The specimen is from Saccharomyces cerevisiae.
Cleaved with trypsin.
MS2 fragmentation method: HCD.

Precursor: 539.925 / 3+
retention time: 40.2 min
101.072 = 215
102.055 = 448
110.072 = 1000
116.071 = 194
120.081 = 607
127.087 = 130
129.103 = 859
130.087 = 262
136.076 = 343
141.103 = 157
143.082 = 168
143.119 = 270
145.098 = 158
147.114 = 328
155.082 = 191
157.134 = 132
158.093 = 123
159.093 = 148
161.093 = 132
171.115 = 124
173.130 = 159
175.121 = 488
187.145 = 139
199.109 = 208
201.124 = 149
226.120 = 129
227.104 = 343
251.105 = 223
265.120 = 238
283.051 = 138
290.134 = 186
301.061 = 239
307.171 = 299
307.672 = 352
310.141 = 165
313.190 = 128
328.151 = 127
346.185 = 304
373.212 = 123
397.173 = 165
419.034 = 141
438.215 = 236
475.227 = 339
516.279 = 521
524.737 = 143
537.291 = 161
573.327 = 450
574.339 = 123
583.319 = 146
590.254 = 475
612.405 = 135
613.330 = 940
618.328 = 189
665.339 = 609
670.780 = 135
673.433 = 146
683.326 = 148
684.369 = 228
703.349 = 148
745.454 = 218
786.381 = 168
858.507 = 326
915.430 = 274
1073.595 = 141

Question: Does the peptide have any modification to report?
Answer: Negative.

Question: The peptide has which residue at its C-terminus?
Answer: R, that is, arginine.

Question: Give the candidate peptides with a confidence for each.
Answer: DYIHSGLELDEGNR
Chance of being right: 99%

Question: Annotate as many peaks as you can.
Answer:
175.121,y(1)
346.185,y(3)
475.227,y(4)
590.254,y(5)
703.349,y(6)
265.120,b(4)^2+
786.381,b(7)
915.430,b(8)
158.093,y(1)-17
328.151,b(6)-18^2+
251.105,a(2)
102.055,imm. E
110.072,imm. H
136.076,imm. Y

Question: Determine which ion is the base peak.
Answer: m/z 110.072: imm. H, the immonium ion of histidine.

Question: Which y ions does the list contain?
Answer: y1, y3, y4, y5 and y6.